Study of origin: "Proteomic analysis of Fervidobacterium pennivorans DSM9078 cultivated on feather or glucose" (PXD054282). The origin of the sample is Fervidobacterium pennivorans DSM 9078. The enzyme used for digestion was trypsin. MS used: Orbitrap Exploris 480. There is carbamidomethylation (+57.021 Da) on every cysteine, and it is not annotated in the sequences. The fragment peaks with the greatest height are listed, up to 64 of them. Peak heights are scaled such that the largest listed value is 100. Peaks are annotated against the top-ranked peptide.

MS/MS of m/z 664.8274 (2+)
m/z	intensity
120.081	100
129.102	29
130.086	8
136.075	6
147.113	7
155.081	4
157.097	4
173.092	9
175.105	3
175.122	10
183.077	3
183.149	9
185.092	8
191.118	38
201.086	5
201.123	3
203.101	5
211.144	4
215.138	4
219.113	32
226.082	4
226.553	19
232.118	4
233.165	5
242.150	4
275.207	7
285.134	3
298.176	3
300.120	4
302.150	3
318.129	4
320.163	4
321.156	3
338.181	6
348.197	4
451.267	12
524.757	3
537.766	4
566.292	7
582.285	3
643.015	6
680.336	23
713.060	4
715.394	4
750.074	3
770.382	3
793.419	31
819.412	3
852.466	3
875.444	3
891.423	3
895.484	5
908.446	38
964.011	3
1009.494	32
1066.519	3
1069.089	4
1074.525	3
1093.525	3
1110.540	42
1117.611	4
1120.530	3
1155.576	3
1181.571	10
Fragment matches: {"y2 +YR": 338.181, "y3 +L": 451.267, "y4 +D": 566.292, "y5 +N": 680.336, "y6 +L": 793.419, "y7 +D": 908.446, "y8 +T": 1009.494, "y9 +T": 1110.540, "y10 +A": 1181.571, "b2 +FA": 219.113, "b3 +T": 320.163, "y2-NH3": 321.156, "y7-NH3": 891.423, "y9-NH3": 1093.525, "y10-H2O++": 582.285, "b3-H2O": 302.150, "a2": 191.118, "int(AT-H2O)": 155.081, "int(AT)": 173.092, "int(TT-H2O)": 185.092, "int(TT)": 203.101, "int(TTD-H2O)": 300.120, "int(TTD)": 318.129, "immonium F": 120.081, "immonium Y": 136.075}
Hits:
* FATTDLNDLYR, 99%
PTMs: none; Elemental formula: C59H89N15O20; Calculated mass: 1327.6408 Da; Intensity explained: 68%; Cleavages seen: 9 of 10; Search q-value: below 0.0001; Observed mass: 1327.640 Da